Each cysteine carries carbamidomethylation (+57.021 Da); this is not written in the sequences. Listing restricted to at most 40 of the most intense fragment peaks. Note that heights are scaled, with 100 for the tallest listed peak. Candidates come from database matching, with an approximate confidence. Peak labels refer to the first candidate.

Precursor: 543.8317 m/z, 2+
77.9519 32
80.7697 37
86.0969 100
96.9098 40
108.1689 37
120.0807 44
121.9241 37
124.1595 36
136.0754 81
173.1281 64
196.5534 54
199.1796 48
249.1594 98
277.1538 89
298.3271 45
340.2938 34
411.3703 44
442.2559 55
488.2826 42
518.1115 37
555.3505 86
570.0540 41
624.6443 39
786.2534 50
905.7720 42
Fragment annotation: y5 555.3505 | b2 +YL 277.1538 | a2 249.1594 | immonium L/I 86.0969 | immonium Y 136.0754
Top hit: YLAIAPPTIK (prob. 60%)
Measured neutral mass: 1085.649 Da

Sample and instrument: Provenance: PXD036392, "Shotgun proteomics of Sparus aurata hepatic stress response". In terms of species, the sample is from Sparus aurata. Digested with trypsin. The mass spectrometer was Q Exactive.